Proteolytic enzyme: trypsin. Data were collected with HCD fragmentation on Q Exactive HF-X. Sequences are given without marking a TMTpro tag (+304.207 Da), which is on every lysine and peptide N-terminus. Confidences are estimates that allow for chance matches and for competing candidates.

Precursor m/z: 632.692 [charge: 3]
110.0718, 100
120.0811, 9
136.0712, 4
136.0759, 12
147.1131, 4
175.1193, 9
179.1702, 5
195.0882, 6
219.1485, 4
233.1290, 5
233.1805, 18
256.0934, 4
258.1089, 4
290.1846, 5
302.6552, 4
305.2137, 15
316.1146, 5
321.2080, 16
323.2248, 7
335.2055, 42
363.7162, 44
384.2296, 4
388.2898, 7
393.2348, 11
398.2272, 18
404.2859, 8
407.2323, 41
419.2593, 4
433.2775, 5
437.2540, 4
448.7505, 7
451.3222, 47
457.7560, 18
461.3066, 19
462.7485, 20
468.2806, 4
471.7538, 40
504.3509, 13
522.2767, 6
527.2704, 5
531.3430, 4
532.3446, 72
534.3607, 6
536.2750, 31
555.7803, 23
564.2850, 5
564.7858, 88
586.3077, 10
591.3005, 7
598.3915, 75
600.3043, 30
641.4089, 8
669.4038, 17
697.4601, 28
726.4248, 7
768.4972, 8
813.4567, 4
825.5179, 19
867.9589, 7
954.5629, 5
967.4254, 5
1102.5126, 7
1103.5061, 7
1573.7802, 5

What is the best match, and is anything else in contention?
1. VGAHGSEEGAVFK [99%]

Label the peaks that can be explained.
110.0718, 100 [imm. H]
120.0811, 9 [imm. F]
136.0712, 4 [?]
136.0759, 12 [?]
147.1131, 4 [?]
175.1193, 9 [?]
179.1702, 5 [?]
195.0882, 6 [int. HG]
219.1485, 4 [?]
233.1290, 5 [?]
233.1805, 18 [?]
256.0934, 4 [?]
258.1089, 4 [int. EGA]
290.1846, 5 [?]
302.6552, 4 [?]
305.2137, 15 [intact tag]
316.1146, 5 [int. EEG]
321.2080, 16 [?]
323.2248, 7 [?]
335.2055, 42 [b4++]
363.7162, 44 [b5++]
384.2296, 4 [?]
388.2898, 7 [?]
393.2348, 11 [?]
398.2272, 18 [b6-H2O++]
404.2859, 8 [b1+]
407.2323, 41 [b6++]
419.2593, 4 [?]
433.2775, 5 [?]
437.2540, 4 [?]
448.7505, 7 [?]
451.3222, 47 [y1+]
457.7560, 18 [?]
461.3066, 19 [b2+]
462.7485, 20 [b7-H2O++]
468.2806, 4 [?]
471.7538, 40 [b7++]
504.3509, 13 [a3+]
522.2767, 6 [?]
527.2704, 5 [b8-H2O++]
531.3430, 4 [?]
532.3446, 72 [b3+]
534.3607, 6 [?]
536.2750, 31 [b8++]
555.7803, 23 [b9-H2O++]
564.2850, 5 [?]
564.7858, 88 [b9++]
586.3077, 10 [?]
591.3005, 7 [b10-H2O++]
598.3915, 75 [y2+]
600.3043, 30 [b10++]
641.4089, 8 [a4+]
669.4038, 17 [b4+]
697.4601, 28 [y3+]
726.4248, 7 [b5+]
768.4972, 8 [y4+]
813.4567, 4 [b6+]
825.5179, 19 [y5+]
867.9589, 7 [?]
954.5629, 5 [y6+]
967.4254, 5 [?]
1102.5126, 7 [?]
1103.5061, 7 [?]
1573.7802, 5 [?]

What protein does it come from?
Cytoskeleton-associated protein 4 (Ckap4, Q8BMK4), residues 362 to 374.

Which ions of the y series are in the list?
y1, y2, y3, y4, y5 and y6.

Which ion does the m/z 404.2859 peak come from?
That peak, m/z 404.2859, is b1+: the first residue (V), charge 1+.

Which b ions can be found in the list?
b1, b2, b3, b4, b5, b6, b7, b8, b9 and b10.